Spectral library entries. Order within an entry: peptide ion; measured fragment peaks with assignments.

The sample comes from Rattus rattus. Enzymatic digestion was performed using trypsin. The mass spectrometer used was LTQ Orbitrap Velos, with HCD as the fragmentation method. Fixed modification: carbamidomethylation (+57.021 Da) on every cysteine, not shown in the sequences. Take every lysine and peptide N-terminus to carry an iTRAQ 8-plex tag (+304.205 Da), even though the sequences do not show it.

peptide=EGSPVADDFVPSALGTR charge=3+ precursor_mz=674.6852
110.0710 9
112.0867 11 imm(R-NH3)
136.0757 21
139.0866 8
141.0947 11
143.1004 11
145.1081 11
147.1095 10
157.0972 13 internal SP-CO
158.0923 23 y(1)-NH3
159.0760 9 internal SA
167.0812 12 internal SP-H2O
169.1334 19 internal PV-CO
175.1189 48 y(1)
185.0923 16 internal SP
187.0710 14 internal AD
197.1290 15 internal PV
201.1840 26
203.1836 13
219.1942 13
221.1941 7
235.1074 7
238.1185 23 internal PSA-H2O
241.1294 15
244.0926 8
255.1447 24
256.1290 31 internal PSA
258.1557 93 y(2)-H2O
272.1718 39
298.1507 13
302.0986 19 internal ADD
305.2097 13 whole tag
329.1774 16 internal SALG
333.1870 9 y(3)
338.1832 8
341.2193 9
351.2006 8 y(7)^2+
369.2113 7 internal PSAL
383.1921 11 internal PVAD
400.2306 8
418.2937 21
434.2519 51 b(1)
445.1200 50
446.2728 7 y(4)
476.7628 12
491.2724 21 b(2)
498.2184 14 internal PVADD
517.3068 14 y(5)
550.3093 24 a(3)
560.2256 9
560.3014 53 b(3)-H2O
561.2935 16
578.3048 98 b(3)
586.3297 13 y(6)-H2O
604.3414 26 y(6)
683.3807 38 y(7)-H2O
701.3931 100 y(7)
746.4329 17 a(5)
774.4249 37 b(5)
800.4590 11 y(8)
952.5162 8
960.4918 9 b(7)
1075.5150 36 b(8)
1321.6702 8 b(10)
ID confidence: 0.99

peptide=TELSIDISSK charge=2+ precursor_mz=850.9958
101.0877 5
102.0551 4 imm(E)
103.0878 5
129.1022 8
130.0862 5
139.0867 7
141.0937 21
143.1004 20
145.1022 17
147.1085 14
149.1163 7
157.0971 5
159.1039 14
161.1106 14
163.1110 11
165.1174 6
170.0997 5
173.1284 22
183.1126 4
186.1032 5
187.1263 7
188.1101 9
188.1524 6
201.1237 30
201.1838 100
203.1028 7
203.1835 53
205.1903 24
215.1219 5
215.1384 4
219.1942 17
221.1942 10
225.1239 4
229.1185 11
231.0976 19
233.1316 7
251.1425 5
273.0897 5
287.1145 8
289.1216 17
298.1392 5
302.1534 5
305.2094 7 whole tag
312.1542 6
315.1097 6
316.1500 16
317.1165 14
320.1640 5
322.2338 4
362.2328 20
388.2468 48
406.2567 22 b(1)
429.0882 8
445.1200 59
451.3148 5 y(1)
489.2924 7
491.2747 6
507.3055 17 a(2)
517.2885 17 b(2)-H2O
535.2997 50 b(2)
620.3907 6 a(3)
648.3860 12 b(3)
717.4052 12 b(4)-H2O
735.4185 7 b(4)
ID confidence: 0.99

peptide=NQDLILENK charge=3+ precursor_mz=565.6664
102.0553 4 imm(E)
129.1023 2
139.0870 3
141.0947 6
143.1011 6
145.1083 8
147.1095 6
149.1167 3
153.1084 11
159.1043 2
161.1111 3
187.1270 2
188.1107 3
199.1809 4
201.1844 24
203.1840 15
205.1908 7
210.1303 2
215.1389 7 internal LE-CO
218.6444 2
219.1948 16
221.1946 9
223.2016 4
226.0829 3
227.0673 2
227.1031 3
233.1316 2
243.1344 4 internal LE
244.0940 4 internal QD
274.1597 2
284.1419 2
305.2104 9 whole tag
314.6454 4
323.1601 3
328.1426 2
330.1487 6
331.6735 5
341.1111 2
358.1343 2
418.2944 6
419.2540 20 b(1)
436.2814 3
444.1553 2
445.1200 4
451.3163 17 y(1)
452.2908 2
452.3116 2 y(1) M+1
461.3015 3
519.3128 2 a(2)
547.3077 7 b(2)
548.3344 5 y(2)-NH3
630.3727 2
645.3124 6 b(3)-NH3
648.3853 2
661.3370 3
662.3394 100 b(3)
676.3918 3 y(3)-H2O
694.4019 6 y(3)
747.4290 8 a(4)
758.4014 2 b(4)-NH3
775.4242 37 b(4)
807.4889 4 y(4)
860.5137 3 a(5)
888.5063 9 b(5)
ID confidence: 0.99

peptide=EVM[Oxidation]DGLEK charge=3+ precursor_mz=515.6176
102.0551 7 imm(E)
129.1024 3
139.0867 3
141.0940 8
143.1008 7
143.1176 8
145.1042 8
147.1094 8
149.1164 3
153.1088 4
166.0534 4
166.0862 5
199.0716 4
201.1841 27
203.1837 16
205.1905 8
215.1230 4
219.1943 24
221.1942 14
223.2009 7
233.1318 3
240.1343 5
256.0931 4
258.1443 10
263.0698 18 internal M[Oxidation]D
298.1595 5
305.2094 9 whole tag
308.6825 4
320.0915 10 internal M[Oxidation]DG
331.6763 5
340.6817 12
344.1640 7
362.1397 9 internal VM[Oxidation]D
366.1963 7
380.7091 5
385.7015 3
387.1695 4
394.7065 16
406.2579 7 a(1)
428.2461 6
433.2499 5 y(5)^2+
434.2521 100 b(1)
444.5835 10
445.1200 13
450.3141 4
451.3151 76 y(1)
487.3153 6
505.3258 12 a(2)
532.3220 4
533.3203 87 b(2)
562.3474 30 y(2)-H2O
579.3547 3
580.3573 62 y(2)
616.3582 7 b(3)-CH4SO
662.3459 3 b(3)-H2O
680.3565 11 b(3)
693.4424 8 y(3)
731.3853 10 b(4)-CH4SO
750.4645 7 y(4)
788.4069 23 b(5)-CH4SO
795.3838 11 b(4)
852.4049 45 b(5)
865.4916 7 y(5)
965.4893 4 b(6)
ID confidence: 0.99